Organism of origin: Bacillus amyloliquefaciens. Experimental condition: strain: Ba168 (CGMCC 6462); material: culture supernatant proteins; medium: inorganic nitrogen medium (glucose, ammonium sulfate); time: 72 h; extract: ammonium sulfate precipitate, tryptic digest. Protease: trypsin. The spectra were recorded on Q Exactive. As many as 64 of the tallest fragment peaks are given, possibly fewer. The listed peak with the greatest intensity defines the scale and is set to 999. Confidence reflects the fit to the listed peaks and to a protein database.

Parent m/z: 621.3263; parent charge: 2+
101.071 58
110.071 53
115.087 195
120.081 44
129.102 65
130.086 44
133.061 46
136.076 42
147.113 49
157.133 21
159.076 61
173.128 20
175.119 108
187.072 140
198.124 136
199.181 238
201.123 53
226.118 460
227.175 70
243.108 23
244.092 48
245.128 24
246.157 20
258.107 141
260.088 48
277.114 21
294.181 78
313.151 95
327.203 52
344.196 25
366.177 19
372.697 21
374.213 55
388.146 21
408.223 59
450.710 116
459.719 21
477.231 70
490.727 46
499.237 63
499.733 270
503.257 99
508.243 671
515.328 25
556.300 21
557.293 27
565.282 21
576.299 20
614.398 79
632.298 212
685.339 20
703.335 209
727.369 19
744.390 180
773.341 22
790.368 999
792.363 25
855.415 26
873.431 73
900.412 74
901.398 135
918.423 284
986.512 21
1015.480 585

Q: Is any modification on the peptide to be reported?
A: None.

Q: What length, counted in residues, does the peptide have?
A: Peptide length = 11 residues.

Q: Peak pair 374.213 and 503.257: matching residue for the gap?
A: The gap equals 129.044 and corresponds to glutamate (E), which has a residue mass of 129.043.

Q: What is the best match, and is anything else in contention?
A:
#1 LLPQSAEEQAR	almost certain, 99%

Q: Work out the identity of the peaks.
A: 101.071 [immonium Q], 159.076 [SA internal], 175.119 [y1], 198.124 [PQ-CO internal], 199.181 [a2], 226.118 [PQ internal], 227.175 [b2], 246.157 [y2], 258.107 [EQ internal], 313.151 [PQS internal], 374.213 [y3], 450.710 [y8-H2O++], 459.719 [y8++], 499.237 [y9-H2O++], 499.733 [y9-NH3++], 503.257 [y4], 508.243 [y9++], 632.298 [y5], 703.335 [y6], 773.341 [y7-NH3], 790.368 [y7], 900.412 [y8-H2O], 901.398 [y8-NH3], 918.423 [y8], 1015.480 [y9]

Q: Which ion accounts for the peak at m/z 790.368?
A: For m/z 790.368, the assignment is y7: the last 7 residues (SAEEQAR), charge 1+.

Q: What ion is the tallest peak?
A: At m/z 790.368: y7, corresponding to the last 7 residues (SAEEQAR), charge 1+.